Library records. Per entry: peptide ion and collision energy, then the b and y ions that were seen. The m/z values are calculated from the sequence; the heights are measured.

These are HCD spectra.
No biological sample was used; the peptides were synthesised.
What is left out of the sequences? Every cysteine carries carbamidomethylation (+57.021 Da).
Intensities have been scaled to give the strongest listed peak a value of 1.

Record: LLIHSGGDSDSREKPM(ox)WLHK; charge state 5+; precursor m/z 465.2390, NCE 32
147.113: 0.830 = y(1)
227.175: 0.271 = b(2)
284.172: 0.230 = y(2)
397.256: 0.061 = y(3)
414.215: 0.096 = y(6)^2
414.225: 0.096 = y(9)^3
443.236: 1.000 = y(10)^3
498.243: 0.094 = b(10)^2
510.589: 0.242 = y(12)^3
567.939: 0.068 = y(14)^3
583.335: 0.080 = y(4)
586.946: 0.203 = y(15)^3
615.956: 0.501 = y(16)^3
661.643: 0.200 = y(17)^3
664.351: 0.121 = y(10)^2
851.404: 0.089 = y(14)^2

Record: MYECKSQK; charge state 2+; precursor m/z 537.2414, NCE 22
147.113: 0.237 = y(1)
295.111: 0.433 = b(2)
362.203: 0.126 = y(3)
424.154: 0.135 = b(3)
471.721: 0.596 = y(7)^2
650.329: 0.328 = y(5)
779.372: 1.000 = y(6)
927.370: 0.097 = b(7)
942.435: 0.462 = y(7)

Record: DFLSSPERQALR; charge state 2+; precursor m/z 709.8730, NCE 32
175.119: 0.271 = y(1)
263.103: 0.280 = b(2)
288.203: 0.013 = y(2)
359.240: 0.025 = y(3)
376.187: 0.085 = b(3)
435.251: 0.040 = y(7)^2
463.219: 0.035 = b(4)
478.767: 0.040 = y(8)^2
487.299: 0.045 = y(4)
522.283: 0.040 = y(9)^2
550.251: 0.003 = b(5)
566.275: 0.010 = b(10)^2
578.825: 0.055 = y(10)^2
652.359: 1.000 = y(11)^2
932.447: 0.020 = b(8)
956.527: 0.010 = y(8)
1043.559: 0.028 = y(9)
1060.506: 0.012 = b(9)
1131.543: 0.042 = b(10)
1244.627: 0.088 = b(11)

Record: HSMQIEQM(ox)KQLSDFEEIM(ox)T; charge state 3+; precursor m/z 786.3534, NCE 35
120.066: 0.122 = y(1)
225.098: 0.819 = b(2)
267.101: 1.000 = y(2)
356.139: 0.217 = b(3)
380.185: 0.210 = y(3)
484.197: 0.504 = b(4)
597.281: 0.709 = b(5)
629.289: 0.198 = b(10)^2
685.831: 0.151 = b(11)^2
726.324: 0.614 = b(6)
854.383: 0.260 = b(7)
937.432: 0.124 = y(15)^2
989.438: 0.098 = b(16)^2
1001.418: 0.291 = b(8)
1129.513: 0.102 = b(9)

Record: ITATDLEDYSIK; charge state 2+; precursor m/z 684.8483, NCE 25
147.113: 0.057 = y(1)
215.139: 0.441 = b(2)
260.197: 0.017 = y(2)
347.229: 0.045 = y(3)
387.224: 0.052 = b(4)
502.251: 0.048 = b(5)
510.292: 0.082 = y(4)
542.264: 0.019 = y(9)^2
577.782: 0.029 = y(10)^2
615.335: 0.019 = b(6)
625.319: 0.076 = y(5)
628.306: 0.102 = y(11)^2
754.362: 0.230 = y(6)
867.446: 0.201 = y(7)
982.473: 0.386 = y(8)
1083.520: 0.501 = y(9)
1154.558: 1.000 = y(10)
1255.605: 0.385 = y(11)

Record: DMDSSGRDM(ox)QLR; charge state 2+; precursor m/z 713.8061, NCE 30
175.119: 0.297 = y(1)
247.075: 0.132 = b(2)
288.203: 0.028 = y(2)
362.102: 0.041 = b(3)
533.259: 1.000 = y(9)^2
563.297: 0.257 = y(4)
590.772: 0.093 = y(10)^2
656.293: 0.942 = y(11)^2
678.324: 0.045 = y(5)
749.288: 0.039 = b(7)
864.315: 0.405 = b(8)
1139.409: 0.033 = b(10)
1252.493: 0.044 = b(11)

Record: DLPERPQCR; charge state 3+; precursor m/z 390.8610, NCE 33
175.119: 0.120 = y(1)
229.118: 0.041 = b(2)
280.634: 0.026 = y(4)^2
335.150: 0.027 = y(2)
358.685: 0.165 = y(5)^2
423.206: 0.354 = y(6)^2
455.214: 0.007 = b(4)
471.732: 1.000 = y(7)^2
560.261: 0.222 = y(4)